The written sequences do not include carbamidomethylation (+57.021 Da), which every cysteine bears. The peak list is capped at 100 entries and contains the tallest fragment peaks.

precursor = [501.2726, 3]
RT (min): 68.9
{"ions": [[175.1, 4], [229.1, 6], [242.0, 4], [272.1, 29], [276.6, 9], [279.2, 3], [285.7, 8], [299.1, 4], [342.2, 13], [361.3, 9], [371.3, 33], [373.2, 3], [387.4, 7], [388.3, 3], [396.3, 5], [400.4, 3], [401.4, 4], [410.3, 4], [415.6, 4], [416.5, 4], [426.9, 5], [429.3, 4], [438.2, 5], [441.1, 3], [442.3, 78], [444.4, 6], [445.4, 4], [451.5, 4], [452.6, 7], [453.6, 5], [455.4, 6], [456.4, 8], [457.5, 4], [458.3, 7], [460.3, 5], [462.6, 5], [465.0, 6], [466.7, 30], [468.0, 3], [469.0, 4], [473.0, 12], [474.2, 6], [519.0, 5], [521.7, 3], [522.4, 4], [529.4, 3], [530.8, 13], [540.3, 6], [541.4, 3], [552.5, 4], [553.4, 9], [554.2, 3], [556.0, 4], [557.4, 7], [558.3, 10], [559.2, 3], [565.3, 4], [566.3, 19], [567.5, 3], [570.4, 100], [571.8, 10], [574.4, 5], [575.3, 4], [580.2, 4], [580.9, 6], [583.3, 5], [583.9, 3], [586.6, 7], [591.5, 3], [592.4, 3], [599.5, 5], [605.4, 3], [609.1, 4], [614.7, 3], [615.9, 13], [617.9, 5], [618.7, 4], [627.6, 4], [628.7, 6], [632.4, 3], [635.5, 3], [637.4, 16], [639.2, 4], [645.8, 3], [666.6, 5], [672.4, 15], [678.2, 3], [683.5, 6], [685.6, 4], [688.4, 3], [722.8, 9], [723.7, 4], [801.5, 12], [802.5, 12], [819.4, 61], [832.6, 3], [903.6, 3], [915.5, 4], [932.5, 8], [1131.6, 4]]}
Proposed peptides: {"LDLSENFLQAVPR": "99%"}
PTMs: none; Calculated mass: 1500.7936 Da; Mass error: +1.5 ppm; Intensity explained: 61%; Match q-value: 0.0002; Protein: Slit homolog 1 protein (Slit1, Q80TR4); Taxon: Mus musculus; Observed mass: 1500.796 Da; Stretches of unproven order: L1-D2
Peak identities: [(175.1, "y1"), (272.1, "y2"), (371.3, "y3"), (442.3, "y4"), (570.4, "y5"), (285.7, "y5++"), (683.5, "y6"), (473.0, "y8++"), (580.9, "y10++"), (637.4, "y11++"), (229.1, "b2"), (429.3, "b4"), (558.3, "b5"), (672.4, "b6"), (819.4, "b7"), (932.5, "b8"), (466.7, "b8++"), (530.8, "b9++"), (1131.6, "b10"), (566.3, "b10++"), (615.9, "b11++"), (553.4, "y5-NH3"), (571.8, "y10-H2O++"), (540.3, "b5-H2O"), (801.5, "b7-H2O"), (342.2, "b3 or y6++"), (554.2, "y5-NH3 isotope"), (559.2, "b5 isotope")]

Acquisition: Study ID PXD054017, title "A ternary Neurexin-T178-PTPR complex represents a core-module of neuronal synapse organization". Species in the dataset: Mus musculus and Rattus norvegicus. Sample details: material: brain membrane fraction; treatment: affinity purification with anti-NRX1-3; method: Orbitrap Elite, CID top10. Digested with trypsin. Note that fragmentation was by CID. Fragment m/z values are accurate only to about 0.5.